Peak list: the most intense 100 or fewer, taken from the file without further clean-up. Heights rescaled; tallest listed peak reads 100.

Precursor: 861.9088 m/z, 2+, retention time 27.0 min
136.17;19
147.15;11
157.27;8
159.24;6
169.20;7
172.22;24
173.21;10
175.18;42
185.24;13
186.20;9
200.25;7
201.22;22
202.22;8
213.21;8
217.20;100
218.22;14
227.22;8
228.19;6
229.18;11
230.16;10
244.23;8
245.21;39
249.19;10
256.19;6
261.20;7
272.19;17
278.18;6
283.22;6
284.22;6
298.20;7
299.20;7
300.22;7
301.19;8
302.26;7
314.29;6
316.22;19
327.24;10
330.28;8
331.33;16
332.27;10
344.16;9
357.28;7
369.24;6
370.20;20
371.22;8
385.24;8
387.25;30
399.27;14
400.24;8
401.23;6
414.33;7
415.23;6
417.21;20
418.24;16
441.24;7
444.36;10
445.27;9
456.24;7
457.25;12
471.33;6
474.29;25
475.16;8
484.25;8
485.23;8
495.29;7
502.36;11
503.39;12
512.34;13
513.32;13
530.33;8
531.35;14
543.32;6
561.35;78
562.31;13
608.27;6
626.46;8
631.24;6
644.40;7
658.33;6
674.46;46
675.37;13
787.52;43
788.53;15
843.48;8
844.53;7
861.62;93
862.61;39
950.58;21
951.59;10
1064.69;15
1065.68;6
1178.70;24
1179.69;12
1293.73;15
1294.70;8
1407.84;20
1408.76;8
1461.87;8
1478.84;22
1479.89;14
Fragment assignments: {"175.18": "y_1", "387.25": "y_3", "474.29": "y_4", "561.35": "y_5", "674.46": "y_6", "787.52": "y_7", "950.58": "y_8", "1064.69": "y_9", "1178.70": "y_10", "1293.73": "y_11", "1407.84": "y_12", "1478.84": "y_13", "245.21": "b_2", "316.22": "b_3", "157.27": "y_1-H2O", "272.19": "y_2-H2O", "369.24": "y_3-H2O", "370.20": "y_3-NH3", "456.24": "y_4-H2O", "457.25": "y_4-NH3", "543.32": "y_5-H2O", "227.22": "b_2-H2O", "298.20": "b_3-H2O", "217.20": "a_2", "136.17": "imm. Y", "475.16": "y_4 M+1", "562.31": "y_5 M+1", "675.37": "y_6 M+1", "788.53": "y_7 M+1", "951.59": "y_8 M+1", "1065.68": "y_9 M+1", "1179.69": "y_10 M+1", "1294.70": "y_11 M+1", "1408.76": "y_12 M+1", "1479.89": "y_13 M+1"}
Likeliest peptide: MLANDNNYLISSPDR
Posterior probability: 0.99
Modified residues: none
Formula: C72H115N21O26S
Calculated monoisotopic mass: 1721.8043 Da
Precursor mass error: -0.7 ppm
Species: Apis mellifera
Precursor neutral mass: 1721.803 Da

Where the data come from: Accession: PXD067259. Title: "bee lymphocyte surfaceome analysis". The sample was prepared from Apis mellifera. Sample conditions: material: hemocytes; extract: cell-surface tryptic shaving peptides. The proteins were cleaved with trypsin. Run on Orbitrap Exploris 240, fragmented with HCD. Fragments were measured at unit resolution, so match them within 0.5 m/z.